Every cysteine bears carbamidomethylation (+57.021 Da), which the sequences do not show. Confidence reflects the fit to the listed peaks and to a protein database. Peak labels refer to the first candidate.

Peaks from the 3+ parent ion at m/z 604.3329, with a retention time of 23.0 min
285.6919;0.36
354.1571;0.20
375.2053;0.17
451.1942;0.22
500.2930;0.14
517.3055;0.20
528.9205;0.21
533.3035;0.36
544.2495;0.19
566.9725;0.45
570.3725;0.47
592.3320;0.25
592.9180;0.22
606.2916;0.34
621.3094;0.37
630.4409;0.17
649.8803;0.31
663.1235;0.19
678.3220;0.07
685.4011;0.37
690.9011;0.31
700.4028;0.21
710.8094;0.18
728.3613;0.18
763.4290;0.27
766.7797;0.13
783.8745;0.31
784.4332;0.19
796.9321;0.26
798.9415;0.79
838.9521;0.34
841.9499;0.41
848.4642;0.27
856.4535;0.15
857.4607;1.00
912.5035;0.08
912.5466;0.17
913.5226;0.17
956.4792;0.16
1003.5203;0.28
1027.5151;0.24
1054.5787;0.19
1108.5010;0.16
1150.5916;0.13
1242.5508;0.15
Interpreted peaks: {"285.6919": "y5(2+)", "570.3725": "y5", "592.3320": "y10(2+)", "621.3094": "b11(2+)", "685.4011": "y6", "763.4290": "y13(2+)", "784.4332": "b7", "798.9415": "y14(2+)", "856.4535": "y15(2+)"}
Proposed sequence: VDAQTIRDNIDIRPGK
Assignment confidence: 0.90
Modifications: none; Elemental formula: C76H131N25O26; Monoisotopic mass: 1809.9697 Da; Mass error: +3.9 ppm; Matched intensity: 27%; Cleavages seen: 7 of 15; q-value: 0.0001; Protein match: Outer membrane protein assembly factor BamA (bamA, Q57CY5); Residues: 52-67; Organism: Brucella abortus; Stretches of unproven order: Q4-I6, D8-I10, I12-K16

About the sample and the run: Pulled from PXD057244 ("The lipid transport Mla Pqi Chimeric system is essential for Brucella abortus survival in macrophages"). Material from Brucella abortus was analysed. The sample: material: cell lysate; extract: Strep-tag affinity pull-down of MpcA (MagStrep XT beads). Enzyme: trypsin. Run on timsTOF Pro.